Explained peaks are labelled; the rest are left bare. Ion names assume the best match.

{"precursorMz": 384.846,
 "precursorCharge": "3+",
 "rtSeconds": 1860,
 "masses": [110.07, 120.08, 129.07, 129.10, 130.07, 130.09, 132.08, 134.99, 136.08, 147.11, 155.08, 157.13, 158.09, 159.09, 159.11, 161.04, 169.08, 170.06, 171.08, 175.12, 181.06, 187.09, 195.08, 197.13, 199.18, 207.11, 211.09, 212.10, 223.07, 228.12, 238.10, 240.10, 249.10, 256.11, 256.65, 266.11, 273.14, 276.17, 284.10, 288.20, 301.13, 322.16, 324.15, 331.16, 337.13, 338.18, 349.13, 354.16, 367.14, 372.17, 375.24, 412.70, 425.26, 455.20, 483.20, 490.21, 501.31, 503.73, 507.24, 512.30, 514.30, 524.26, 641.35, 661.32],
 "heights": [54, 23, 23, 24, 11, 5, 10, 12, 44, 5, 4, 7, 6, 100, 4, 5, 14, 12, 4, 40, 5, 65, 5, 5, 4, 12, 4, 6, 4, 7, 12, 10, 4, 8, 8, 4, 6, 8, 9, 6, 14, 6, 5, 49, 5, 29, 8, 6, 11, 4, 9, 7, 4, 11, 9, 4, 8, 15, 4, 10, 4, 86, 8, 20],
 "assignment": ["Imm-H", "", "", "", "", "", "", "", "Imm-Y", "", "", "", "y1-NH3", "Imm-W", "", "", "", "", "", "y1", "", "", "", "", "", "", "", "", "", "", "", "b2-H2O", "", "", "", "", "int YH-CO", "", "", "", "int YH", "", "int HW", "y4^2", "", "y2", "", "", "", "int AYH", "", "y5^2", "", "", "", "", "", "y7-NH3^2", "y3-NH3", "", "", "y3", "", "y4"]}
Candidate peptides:
1. EQAYHWYR | 99%
PTMs: none
Theoretical neutral mass: 1151.5148 Da
Protein: Mitogen-activated protein kinase kinase kinase 6 (MAP3K6, O95382)
Position in protein: 376-383
Observed mass: 1151.516 Da

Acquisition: Material from Homo sapiens was analysed. Digested with trypsin. MS/MS fragmentation: HCD.